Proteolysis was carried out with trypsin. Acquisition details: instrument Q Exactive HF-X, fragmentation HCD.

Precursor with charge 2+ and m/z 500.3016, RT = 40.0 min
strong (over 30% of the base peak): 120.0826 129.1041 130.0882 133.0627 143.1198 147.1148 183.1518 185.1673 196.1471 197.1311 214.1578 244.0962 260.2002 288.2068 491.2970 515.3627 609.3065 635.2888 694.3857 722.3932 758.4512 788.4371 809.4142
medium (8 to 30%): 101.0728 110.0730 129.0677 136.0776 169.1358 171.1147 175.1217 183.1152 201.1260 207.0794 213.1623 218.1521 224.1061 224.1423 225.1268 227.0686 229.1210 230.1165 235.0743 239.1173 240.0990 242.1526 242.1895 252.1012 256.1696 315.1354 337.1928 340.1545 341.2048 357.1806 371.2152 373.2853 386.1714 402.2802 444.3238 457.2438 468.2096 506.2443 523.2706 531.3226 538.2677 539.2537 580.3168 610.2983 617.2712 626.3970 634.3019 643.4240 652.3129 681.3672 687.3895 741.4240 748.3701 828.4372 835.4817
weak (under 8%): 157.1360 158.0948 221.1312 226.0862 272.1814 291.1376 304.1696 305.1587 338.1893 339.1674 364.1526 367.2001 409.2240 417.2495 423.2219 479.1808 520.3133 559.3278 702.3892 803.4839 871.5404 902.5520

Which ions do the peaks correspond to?
parent-H2O++	491.2970
y1+	147.1148
y2+	260.2002
y7+	758.4512
y1-H2O+	129.1041
a2+	214.1578
y5+	515.3627
y1-NH3+	130.0882
b6-H2O+	609.3065
b7-H2O+	722.3932
int DQAA	386.1714
y4+	444.3238
b5-NH3+	539.2537
y3+	373.2853
b2-NH3+	225.1268
y6-NH3+	626.3970
b3-NH3+	340.1545
b5-H2O+	538.2677
y7-NH3++	371.2152
y6+	643.4240
a1+	101.0728
y2-H2O+	242.1895
b3+	357.1806
int AAI	256.1696
y7-NH3+	741.4240
b2-H2O+	224.1423
int DQA	315.1354
b8-H2O+	835.4817
b2+	242.1526
b3-H2O+	339.1674
y8+	871.5404

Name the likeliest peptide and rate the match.
QIDQAAILK (almost certain)

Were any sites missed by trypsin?
It has none.